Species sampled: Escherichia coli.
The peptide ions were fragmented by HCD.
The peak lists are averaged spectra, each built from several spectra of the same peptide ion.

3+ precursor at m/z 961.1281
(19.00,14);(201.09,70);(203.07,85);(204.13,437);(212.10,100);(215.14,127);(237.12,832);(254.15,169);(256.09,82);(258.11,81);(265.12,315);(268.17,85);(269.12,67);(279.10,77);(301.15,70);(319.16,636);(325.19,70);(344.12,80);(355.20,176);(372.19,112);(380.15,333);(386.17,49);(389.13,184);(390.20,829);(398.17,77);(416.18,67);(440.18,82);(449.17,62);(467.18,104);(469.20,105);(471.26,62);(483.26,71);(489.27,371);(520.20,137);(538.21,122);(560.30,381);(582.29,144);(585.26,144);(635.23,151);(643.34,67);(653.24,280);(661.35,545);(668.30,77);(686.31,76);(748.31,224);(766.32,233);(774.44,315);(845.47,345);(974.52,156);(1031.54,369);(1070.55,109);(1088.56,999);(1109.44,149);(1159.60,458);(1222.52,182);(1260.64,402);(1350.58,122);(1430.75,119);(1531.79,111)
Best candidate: TYDSADLN[Deamidated]GGNLQTGLTAGGEALTAVAN[Deamidated]GK (0.70) or TYDSADLNGGN[Deamidated]LQTGLTAGGEALTAVAN[Deamidated]GK (0.30)
Taxon: Escherichia coli
Annotated peaks under the best match:
(19.00,14) unassigned;(201.09,70) int(EA);(203.07,85) int(DS);(204.13,437) y2;(212.10,100) unassigned;(215.14,127) int(LT);(237.12,832) a2;(254.15,169) unassigned;(256.09,82) unassigned;(258.11,81) int(GEA);(265.12,315) b2;(268.17,85) unassigned;(269.12,67) unassigned;(279.10,77) int(YD);(301.15,70) y3-H2O;(319.16,636) y3;(325.19,70) unassigned;(344.12,80) int(N[Deamidated]GGN);(355.20,176) unassigned;(372.19,112) y4-H2O;(380.15,333) b3;(386.17,49) unassigned;(389.13,184) int(DSAD);(390.20,829) y4;(398.17,77) unassigned;(416.18,67) unassigned;(440.18,82) unassigned;(449.17,62) b4-H2O;(467.18,104) b4;(469.20,105) unassigned;(471.26,62) unassigned;(483.26,71) unassigned;(489.27,371) y5;(520.20,137) b5-H2O;(538.21,122) b5;(560.30,381) y6;(582.29,144) unassigned;(585.26,144) unassigned;(635.23,151) b6-H2O;(643.34,67) y7-H2O;(653.24,280) b6;(661.35,545) y7;(668.30,77) unassigned;(686.31,76) unassigned;(748.31,224) b7-H2O;(766.32,233) b7;(774.44,315) y8;(845.47,345) y9;(974.52,156) y10;(1031.54,369) y11;(1070.55,109) y12-H2O;(1088.56,999) y12;(1109.44,149) b11;(1159.60,458) y13;(1222.52,182) b12;(1260.64,402) y14;(1350.58,122) b13;(1430.75,119) y16;(1531.79,111) y17